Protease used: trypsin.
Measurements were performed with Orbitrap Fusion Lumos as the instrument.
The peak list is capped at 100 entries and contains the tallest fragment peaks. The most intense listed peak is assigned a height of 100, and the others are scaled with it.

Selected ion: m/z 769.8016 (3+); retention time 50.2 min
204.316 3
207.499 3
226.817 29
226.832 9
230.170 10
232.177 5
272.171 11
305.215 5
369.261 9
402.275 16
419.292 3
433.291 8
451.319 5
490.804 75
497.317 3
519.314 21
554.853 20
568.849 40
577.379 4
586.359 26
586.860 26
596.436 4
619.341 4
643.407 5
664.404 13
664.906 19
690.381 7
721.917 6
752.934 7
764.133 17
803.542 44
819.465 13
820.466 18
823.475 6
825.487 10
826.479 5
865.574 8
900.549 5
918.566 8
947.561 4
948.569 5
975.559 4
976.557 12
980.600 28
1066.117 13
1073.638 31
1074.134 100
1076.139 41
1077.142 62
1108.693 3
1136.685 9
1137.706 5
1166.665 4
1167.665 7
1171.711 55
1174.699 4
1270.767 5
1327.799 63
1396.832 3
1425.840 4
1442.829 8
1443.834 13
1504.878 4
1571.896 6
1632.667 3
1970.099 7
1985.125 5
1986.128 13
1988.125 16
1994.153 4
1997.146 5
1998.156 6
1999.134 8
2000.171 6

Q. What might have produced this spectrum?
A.
1) [+304.2071]-K[+304.2071]QN[+0.9840]GVPGVDVK[+304.2071]PR	99%

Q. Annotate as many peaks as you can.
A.
272.17  y(2)
803.54  y(4)
402.28  y(4)(2+)
918.57  y(5)
1171.71  y(8)
586.36  y(8)(2+)
1270.77  y(9)
1327.80  y(10)
664.40  y(10)(2+)
1442.83  y(11)
721.92  y(11)(2+)
369.26  b(1)(2+)
865.57  b(2)
433.29  b(2)(2+)
980.60  b(3)
490.80  b(3)(2+)
519.31  b(4)(2+)
1136.69  b(5)
568.85  b(5)(2+)
752.93  b(9)(2+)
900.55  y(5)-18
1108.69  a(5)
764.13  precursor-17(3+)
305.22  cleaved tag
586.86  y(8)(2+) iso1
664.91  y(10)(2+) iso1
1443.83  y(11) iso1

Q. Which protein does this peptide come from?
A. enoyl-CoA hydratase (Bd1836, Q6MM12), residues 304 to 316.

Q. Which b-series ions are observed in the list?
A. b1, b2, b3, b4, b5 and b9.